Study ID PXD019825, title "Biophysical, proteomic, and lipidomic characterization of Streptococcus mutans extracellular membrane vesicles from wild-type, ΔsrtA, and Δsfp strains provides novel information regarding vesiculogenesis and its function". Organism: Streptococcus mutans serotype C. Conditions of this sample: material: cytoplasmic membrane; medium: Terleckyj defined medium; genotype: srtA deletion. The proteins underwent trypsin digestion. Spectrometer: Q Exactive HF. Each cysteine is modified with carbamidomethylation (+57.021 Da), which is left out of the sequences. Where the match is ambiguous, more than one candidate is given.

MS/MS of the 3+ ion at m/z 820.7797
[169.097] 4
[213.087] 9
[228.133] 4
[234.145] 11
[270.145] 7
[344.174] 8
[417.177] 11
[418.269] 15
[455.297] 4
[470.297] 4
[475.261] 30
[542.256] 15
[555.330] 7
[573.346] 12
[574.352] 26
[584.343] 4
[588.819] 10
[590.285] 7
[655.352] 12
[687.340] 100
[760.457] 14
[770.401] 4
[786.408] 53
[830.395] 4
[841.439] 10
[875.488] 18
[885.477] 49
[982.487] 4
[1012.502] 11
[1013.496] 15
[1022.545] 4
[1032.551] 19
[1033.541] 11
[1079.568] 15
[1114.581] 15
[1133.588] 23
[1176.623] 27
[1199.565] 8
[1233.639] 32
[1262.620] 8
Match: MKITVPATSANIGPGFDSVGVALSK
ID confidence: probable, 90%
PTMs: none
Theoretical neutral mass: 2459.3094 Da
Matched intensity: 38%
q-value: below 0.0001
From protein: Homoserine kinase (thrB, Q8DUG4)
Residues: 1-25
Protein's organism: Streptococcus mutans
Neutral mass: 2459.317 Da
Peak labels:
1233.639 → y13
1176.623 → y12
574.352 → y6
875.488 → y9
1079.568 → y11
1114.581 → b11
542.256 → int. PATSAN
418.269 → y4
760.457 → y8
573.346 → b5
234.145 → y2
417.177 → int. PGFD
588.819 → y12++
555.330 → b5-H2O
270.145 → int. PAT
1022.545 → y10
228.133 → int. GVA